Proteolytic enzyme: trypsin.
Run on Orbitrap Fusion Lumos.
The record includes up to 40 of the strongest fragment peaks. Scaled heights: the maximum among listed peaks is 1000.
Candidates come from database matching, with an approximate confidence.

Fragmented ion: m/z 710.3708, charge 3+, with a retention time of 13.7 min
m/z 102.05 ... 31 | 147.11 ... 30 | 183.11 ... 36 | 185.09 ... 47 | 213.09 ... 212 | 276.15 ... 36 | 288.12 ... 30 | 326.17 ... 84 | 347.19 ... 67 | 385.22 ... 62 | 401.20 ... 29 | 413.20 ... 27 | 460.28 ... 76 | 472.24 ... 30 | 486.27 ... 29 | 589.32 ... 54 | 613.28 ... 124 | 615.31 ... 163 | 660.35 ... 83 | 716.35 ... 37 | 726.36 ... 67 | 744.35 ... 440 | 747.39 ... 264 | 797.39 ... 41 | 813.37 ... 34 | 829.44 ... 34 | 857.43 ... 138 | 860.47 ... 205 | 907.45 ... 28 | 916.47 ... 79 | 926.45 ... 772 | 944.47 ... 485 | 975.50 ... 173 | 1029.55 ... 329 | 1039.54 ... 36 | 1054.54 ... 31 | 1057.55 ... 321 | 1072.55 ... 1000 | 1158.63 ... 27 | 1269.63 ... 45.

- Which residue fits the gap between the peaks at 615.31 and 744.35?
  The match is glutamate (E): gap 129.04, residue mass 129.04.

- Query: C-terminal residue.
  It is lysine (K).

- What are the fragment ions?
  1072.55 is y10, 926.45 is b8-H2O, 944.47 is b8, 744.35 is b6, 1029.55 is a9, 1057.55 is b9, 747.39 is y7, 213.09 is internal PD, 860.47 is y8, 975.50 is y9, 615.31 is b5, 857.43 is b7, 613.28 is internal PDISAE, 326.17 is internal LPD, 660.35 is y6, 916.47 is a8, 460.28 is y4, 347.19 is y3, 385.22 is b3, 589.32 is y5, 185.09 is internal PD-CO, 1269.63 is b11, 716.35 is a6, 276.15 is y2, 1039.54 is b9-H2O, 829.44 is a7, 1054.54 is y10-H2O, 102.05 is imm E, 288.12 is internal SAE, 147.11 is y1, 486.27 is b4, 401.20 is internal ISAE, 413.20 is internal SLPD

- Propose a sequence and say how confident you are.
  RLDTEELSLPDISAEIAEK
Confidence: very high, 99%

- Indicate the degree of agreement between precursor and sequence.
  Taking 710.3706 as the calculated m/z, the error equals +0.3 ppm.